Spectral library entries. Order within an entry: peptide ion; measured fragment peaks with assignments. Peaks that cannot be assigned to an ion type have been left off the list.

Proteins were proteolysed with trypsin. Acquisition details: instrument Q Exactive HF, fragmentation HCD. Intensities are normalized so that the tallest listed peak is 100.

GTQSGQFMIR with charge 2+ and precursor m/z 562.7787
120.081 30 imm. F
131.081 21 a2
141.066 40 b2-H2O
158.092 12 y1-NH3
159.076 16 b2
175.119 37 y1
186.087 9 internal GQ
198.087 6 internal QS-H2O
212.102 5 internal TQ-H2O
216.098 5 internal QS
230.111 4 internal TQ
259.141 4 a3
269.124 14 b3-H2O
273.119 7 internal QSG
288.203 15 y2
419.244 18 y3
474.739 24 y8-H2O++
566.311 29 y4
677.345 6 y5-NH3
694.373 12 y5
734.370 5 y6-NH3
751.391 58 y6
820.415 5 y7-H2O
821.404 5 y7-NH3
838.423 100 y7
948.476 5 y8-H2O
949.457 22 y8-NH3
966.480 26 y8
Confidence in the match: 0.99

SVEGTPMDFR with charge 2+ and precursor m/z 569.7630
120.081 7 imm. F
158.092 1 y1-NH3
159.112 100 a2
169.060 3 internal EG-H2O
175.119 7 y1
187.071 3 internal EG
187.107 27 b2
270.108 4 internal EGT-H2O
288.118 2 internal EGT
298.140 1 b3-H2O
305.161 1 y2-NH3
316.151 3 b3
322.187 42 y2
333.157 10 y5++
344.127 4 internal PMD
373.172 1 b4
374.675 2 y6-H2O++
403.185 2 y7-H2O++
420.185 1 y3-NH3
437.214 5 y3
456.204 1 b5-H2O
648.277 4 y5-NH3
665.306 43 y5
766.354 5 y6
805.365 5 y7-H2O
823.376 29 y7
934.410 12 y8-H2O
952.417 43 y8
Confidence in the match: 0.99